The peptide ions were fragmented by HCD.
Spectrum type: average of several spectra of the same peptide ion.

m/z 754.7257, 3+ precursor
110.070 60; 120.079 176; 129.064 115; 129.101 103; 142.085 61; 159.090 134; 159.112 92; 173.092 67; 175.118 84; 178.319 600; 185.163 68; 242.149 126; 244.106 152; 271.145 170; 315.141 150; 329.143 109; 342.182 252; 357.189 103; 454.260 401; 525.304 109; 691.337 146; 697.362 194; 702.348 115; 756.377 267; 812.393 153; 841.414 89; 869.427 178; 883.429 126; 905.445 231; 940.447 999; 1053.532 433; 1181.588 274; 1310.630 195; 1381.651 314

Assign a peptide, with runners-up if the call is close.
[+27.9949]-IQALAGWIAEQIGADVNHATR
Assignment confidence: 99%
Alternative assignments: none

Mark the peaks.
940.447: y9 | 1053.532: y10 | 454.260: b4 | 1181.588: y11 | 1310.630: y12 | 697.362: y6 | 869.427: y16^2 | 812.393: y7 | 244.106: internal GW | 315.141: internal AGW | 691.337: y13^2 | 159.090: immonium W | 883.429: y8 | 242.149: a2 | 129.064: internal AG | 329.143: internal AEQ | 357.189: internal GWI | 175.118: y1 | 173.092: internal AT | 142.085: b1 | 110.070: immonium H

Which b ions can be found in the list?
b1 and b4.

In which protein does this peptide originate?
Glycine--tRNA ligase beta subunit (glyS, P00961), residues 368 to 388.